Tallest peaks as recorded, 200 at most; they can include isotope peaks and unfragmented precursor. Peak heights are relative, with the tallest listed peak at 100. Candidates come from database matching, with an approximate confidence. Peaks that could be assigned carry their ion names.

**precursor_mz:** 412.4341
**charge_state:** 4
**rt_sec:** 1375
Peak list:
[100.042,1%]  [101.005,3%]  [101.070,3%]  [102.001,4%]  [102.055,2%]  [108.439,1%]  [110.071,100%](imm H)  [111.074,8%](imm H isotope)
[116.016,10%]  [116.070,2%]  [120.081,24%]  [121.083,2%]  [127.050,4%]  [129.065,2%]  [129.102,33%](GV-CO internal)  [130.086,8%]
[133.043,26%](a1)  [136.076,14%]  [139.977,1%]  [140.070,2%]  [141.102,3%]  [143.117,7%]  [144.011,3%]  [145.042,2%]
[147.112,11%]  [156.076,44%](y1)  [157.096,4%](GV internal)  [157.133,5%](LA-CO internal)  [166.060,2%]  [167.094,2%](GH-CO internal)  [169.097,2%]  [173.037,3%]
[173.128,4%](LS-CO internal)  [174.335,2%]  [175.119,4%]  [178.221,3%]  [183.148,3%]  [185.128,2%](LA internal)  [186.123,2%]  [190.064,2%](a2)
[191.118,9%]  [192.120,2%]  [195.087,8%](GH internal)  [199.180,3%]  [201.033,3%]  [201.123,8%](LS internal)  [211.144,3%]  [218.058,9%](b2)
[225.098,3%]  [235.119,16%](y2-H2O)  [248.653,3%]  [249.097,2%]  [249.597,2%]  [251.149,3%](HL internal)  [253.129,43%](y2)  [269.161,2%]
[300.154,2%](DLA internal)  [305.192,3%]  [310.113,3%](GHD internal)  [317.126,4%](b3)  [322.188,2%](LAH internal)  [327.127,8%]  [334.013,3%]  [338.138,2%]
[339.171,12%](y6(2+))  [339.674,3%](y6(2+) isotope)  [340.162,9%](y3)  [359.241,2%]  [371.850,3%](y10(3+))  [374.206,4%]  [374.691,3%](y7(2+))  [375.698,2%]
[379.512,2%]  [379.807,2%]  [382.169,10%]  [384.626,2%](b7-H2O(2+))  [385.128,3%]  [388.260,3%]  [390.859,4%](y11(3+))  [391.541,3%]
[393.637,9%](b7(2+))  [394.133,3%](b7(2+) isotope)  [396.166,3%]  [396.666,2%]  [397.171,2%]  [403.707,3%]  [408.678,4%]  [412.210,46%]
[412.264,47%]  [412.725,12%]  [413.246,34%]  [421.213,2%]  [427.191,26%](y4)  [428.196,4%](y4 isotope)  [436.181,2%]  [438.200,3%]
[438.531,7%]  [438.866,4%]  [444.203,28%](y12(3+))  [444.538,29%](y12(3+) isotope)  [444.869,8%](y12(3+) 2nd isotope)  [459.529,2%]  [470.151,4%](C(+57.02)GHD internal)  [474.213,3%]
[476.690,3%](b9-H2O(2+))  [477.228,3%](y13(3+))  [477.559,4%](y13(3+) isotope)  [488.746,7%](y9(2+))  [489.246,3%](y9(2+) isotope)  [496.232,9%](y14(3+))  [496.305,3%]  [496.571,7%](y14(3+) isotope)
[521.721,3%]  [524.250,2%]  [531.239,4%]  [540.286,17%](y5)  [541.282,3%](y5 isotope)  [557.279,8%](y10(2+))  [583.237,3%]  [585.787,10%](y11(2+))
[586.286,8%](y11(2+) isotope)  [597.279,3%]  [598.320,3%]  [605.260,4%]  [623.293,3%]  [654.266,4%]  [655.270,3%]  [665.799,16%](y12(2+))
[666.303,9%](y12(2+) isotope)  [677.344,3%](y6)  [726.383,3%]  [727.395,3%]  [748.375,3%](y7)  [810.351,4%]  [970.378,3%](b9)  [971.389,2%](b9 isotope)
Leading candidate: C(+57.02)GVC(+57.02)GHDLAHLSSPH
Est. probability: 99%
Also possible: none
Molecular formula: C67H103N23O22S2; Cleavages seen: 14 of 14; Neutral mass: 1645.707 Da; Termini: one end was not made by the enzyme

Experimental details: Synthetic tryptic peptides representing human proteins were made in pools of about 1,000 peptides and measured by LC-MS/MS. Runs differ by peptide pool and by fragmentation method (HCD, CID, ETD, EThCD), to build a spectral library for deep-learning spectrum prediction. Sample conditions: run type: standard; material: synthetic tryptic peptide pool. Fragmentation was carried out by HCD, with Orbitrap Fusion ETD as the instrument. Material: synthetic peptides.